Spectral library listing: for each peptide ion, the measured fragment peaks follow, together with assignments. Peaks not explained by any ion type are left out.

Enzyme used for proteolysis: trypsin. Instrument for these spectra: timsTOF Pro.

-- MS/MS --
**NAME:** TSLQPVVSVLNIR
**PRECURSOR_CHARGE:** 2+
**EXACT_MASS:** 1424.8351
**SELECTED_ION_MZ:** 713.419
  284.158 10 [b3-H2O]
  329.180 7 [internal SLQ]
  402.234 6 [a4]
  412.216 8 [b4-H2O]
  430.226 12 [b4]
  515.323 14 [y4]
  553.832 24 [y10-H2O++]
  614.389 10 [y5]
  701.422 25 [y6]
  800.491 56 [y7]
  899.561 7 [y8]
  996.606 100 [y9]
Confidence in the match: 99%

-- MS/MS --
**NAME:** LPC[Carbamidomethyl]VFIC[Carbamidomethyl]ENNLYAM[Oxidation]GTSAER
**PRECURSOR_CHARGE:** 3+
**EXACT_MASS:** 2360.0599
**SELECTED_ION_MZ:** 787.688
  371.166 7 [b3]
  410.685 9 [y8-H2O++]
  462.227 12 [y4]
  501.221 27 [y9++]
  504.222 8 [internal PC[Carbamidomethyl]VF]
  518.158 8 [internal C[Carbamidomethyl]ENN]
  563.273 16 [y5]
  614.776 8 [y11++]
  617.302 32 [b5]
  620.292 79 [y6]
  730.385 63 [b6]
  767.326 48 [y7]
  774.365 43 [y8-CH4SO]
  782.009 8 [precursor-NH3+++]
  782.348 14 [precursor-NH3+++ isotope]
  838.367 100 [y8]
  1001.422 93 [y9]
  1133.497 13 [b9]
Confidence in the match: 99%